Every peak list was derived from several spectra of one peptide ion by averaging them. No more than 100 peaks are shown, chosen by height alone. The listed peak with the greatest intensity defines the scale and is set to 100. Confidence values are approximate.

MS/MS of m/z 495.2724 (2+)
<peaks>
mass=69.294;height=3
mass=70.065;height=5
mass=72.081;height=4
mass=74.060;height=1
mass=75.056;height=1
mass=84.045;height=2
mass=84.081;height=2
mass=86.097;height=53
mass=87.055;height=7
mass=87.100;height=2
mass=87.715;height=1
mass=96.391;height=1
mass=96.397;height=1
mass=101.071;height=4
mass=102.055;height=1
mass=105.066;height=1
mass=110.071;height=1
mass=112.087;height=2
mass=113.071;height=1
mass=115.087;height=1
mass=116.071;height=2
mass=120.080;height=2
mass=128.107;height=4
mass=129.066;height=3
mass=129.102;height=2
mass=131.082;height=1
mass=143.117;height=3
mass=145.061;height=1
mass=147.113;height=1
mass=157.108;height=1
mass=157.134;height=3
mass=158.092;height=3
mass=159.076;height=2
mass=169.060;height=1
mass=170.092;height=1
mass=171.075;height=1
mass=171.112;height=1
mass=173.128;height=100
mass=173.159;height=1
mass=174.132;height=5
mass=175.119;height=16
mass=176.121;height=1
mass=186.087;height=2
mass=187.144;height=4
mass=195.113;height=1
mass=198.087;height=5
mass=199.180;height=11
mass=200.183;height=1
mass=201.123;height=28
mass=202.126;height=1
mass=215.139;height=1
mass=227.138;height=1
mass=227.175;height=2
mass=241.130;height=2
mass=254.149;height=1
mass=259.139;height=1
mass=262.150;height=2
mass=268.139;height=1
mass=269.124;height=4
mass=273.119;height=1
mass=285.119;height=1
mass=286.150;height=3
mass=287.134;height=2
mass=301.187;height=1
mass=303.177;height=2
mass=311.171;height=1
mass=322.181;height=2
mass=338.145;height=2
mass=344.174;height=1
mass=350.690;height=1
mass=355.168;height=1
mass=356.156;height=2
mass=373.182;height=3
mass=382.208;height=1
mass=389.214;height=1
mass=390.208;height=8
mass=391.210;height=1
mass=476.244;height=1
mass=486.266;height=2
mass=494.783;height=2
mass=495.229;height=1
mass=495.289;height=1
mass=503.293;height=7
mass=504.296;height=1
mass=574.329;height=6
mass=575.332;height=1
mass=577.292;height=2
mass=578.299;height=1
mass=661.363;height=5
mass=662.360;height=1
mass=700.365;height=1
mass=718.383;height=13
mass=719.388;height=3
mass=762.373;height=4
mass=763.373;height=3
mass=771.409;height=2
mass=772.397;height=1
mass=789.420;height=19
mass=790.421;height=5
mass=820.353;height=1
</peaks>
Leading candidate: SLAGSALSQR
Confidence: 0.99
Formula: C40H72N14O15 | Calculated mass: 988.5302 Da | Cleavages seen: 8 of 9
Annotated peaks: Q-NH3 immonium (84.05) | L/I immonium (86.10) | L/I immonium 13C (87.10) | Q immonium (101.07) | R-NH3 immonium (112.09) | internal-AG (129.07) | internal-SA-CO (131.08) | internal-GS (145.06) | y1-H2O (157.11) | y1-NH3 (158.09) | internal-SA (159.08) | a2 (173.13) | a2 13C (174.13) | y1 (175.12) | y1 13C (176.12) | b2 (201.12) | b2 13C (202.13) | b3-H2O (254.15) | y2-NH3 (286.15) | internal-AGSA (287.13) | y2 (303.18) | b4-H2O (311.17) | y6-H2O++ (322.18) | y7-H2O++ (350.69) | y3-NH3 (373.18) | y3 (390.21) | y3 13C (391.21) | precursor-H2O++ (486.27) | y4 (503.29) | y4 13C (504.30) | y5 (574.33) | y5 13C (575.33) | y6 (661.36) | y6 13C (662.36) | y7-H2O (700.37) | y7 (718.38) | y7 13C (719.39) | y8-H2O (771.41) | y8-NH3 (772.40) | y8 (789.42) | y8 13C (790.42)

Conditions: Derived from Escherichia coli. Fragmentation by HCD.